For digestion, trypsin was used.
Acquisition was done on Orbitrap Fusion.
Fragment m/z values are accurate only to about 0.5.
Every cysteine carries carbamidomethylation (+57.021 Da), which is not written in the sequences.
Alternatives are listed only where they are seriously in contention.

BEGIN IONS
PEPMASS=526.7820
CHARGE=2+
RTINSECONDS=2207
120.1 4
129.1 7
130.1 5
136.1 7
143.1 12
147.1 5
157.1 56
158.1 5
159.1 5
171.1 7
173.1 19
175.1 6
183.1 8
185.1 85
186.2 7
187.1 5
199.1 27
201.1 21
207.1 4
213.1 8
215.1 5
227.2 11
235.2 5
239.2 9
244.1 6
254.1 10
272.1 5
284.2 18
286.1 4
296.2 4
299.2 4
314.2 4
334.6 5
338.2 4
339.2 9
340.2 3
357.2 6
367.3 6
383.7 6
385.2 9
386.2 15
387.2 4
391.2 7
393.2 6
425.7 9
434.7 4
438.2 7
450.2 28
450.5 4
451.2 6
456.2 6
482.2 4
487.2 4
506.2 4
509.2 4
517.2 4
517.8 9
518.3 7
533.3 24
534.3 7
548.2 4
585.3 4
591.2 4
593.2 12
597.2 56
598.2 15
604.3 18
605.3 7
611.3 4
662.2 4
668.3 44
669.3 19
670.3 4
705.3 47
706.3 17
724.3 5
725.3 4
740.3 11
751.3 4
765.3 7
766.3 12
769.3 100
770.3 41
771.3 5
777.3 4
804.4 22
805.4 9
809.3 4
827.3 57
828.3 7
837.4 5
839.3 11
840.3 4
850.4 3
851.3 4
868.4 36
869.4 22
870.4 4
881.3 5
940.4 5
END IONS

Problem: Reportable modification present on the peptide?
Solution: Yes. Modification(s): oxidation on M9.

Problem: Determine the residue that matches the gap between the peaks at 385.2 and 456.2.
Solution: Difference 71.0, in line with alanine (A) (residue mass 71.0).

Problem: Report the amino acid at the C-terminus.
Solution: Arginine (R).

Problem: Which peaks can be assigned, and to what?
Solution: 175.1 = y1 | 393.2 = y3 | 450.2 = y4 | 597.2 = y5 | 668.3 = y6 | 769.3 = y7 | 868.4 = y8 | 185.1 = b2 | 284.2 = b3 | 385.2 = b4 | 456.2 = b5 | 751.3 = y7-H2O | 425.7 = y8-H2O^2 | 367.3 = b4-H2O | 438.2 = b5-H2O | 585.3 = b6-H2O | 157.1 = a2 | 357.2 = a4 | 517.8 = prec-H2O^2 | 120.1 = imm. F | 598.2 = y5+i | 669.3 = y6+i | 770.3 = y7+i | 869.4 = y8+i

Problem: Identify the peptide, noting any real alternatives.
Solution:
- ALVTAFGAM[+15.9949]R: 99%